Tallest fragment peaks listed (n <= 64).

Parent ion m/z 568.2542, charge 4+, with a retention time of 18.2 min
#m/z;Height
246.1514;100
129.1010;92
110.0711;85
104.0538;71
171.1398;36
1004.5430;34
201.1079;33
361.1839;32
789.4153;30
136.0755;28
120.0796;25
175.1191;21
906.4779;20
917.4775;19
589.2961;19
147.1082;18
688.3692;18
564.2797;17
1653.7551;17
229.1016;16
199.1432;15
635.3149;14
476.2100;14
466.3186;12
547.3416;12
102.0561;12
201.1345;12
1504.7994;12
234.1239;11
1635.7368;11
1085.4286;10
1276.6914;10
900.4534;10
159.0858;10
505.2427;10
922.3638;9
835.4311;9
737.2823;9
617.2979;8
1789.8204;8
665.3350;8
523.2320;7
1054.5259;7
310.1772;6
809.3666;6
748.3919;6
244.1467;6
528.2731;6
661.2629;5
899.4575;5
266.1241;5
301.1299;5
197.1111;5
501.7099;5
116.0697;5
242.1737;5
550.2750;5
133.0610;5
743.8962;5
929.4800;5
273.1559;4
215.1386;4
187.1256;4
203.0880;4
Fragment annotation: 175.1191 -> y(1) +R, 246.1514 -> y(2) +A, 361.1839 -> y(3) +N[+0.9840], 476.2100 -> y(4) +D, 589.2961 -> y(5) +L, 688.3692 -> y(6) +V, 789.4153 -> y(7) +T, 917.4775 -> y(8) +Q, 1054.5259 -> y(9) +H, 1653.7551 -> y(14), 899.4575 -> y(8)-H2O, 900.4534 -> y(8)-NH3, 1635.7368 -> y(14)-H2O, 266.1241 -> HQ internal, 301.1299 -> YH internal, 102.0561 -> immonium E, 104.0538 -> immonium M, 110.0711 -> immonium H, 120.0796 -> immonium F, 136.0755 -> immonium Y
Hits:
* MNFSHGSYEYHQTVLDN[+0.9840]AR 99%
PTMs: deamidation on N17
Formula: C98H140N28O33S
Monoisotopic mass: 2268.9858 Da
Precursor mass error: +0.8 ppm
Neutral mass: 2268.988 Da
Order not fixed by the main ion series: M1-H5, G6-Y10

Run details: enzyme=trypsin.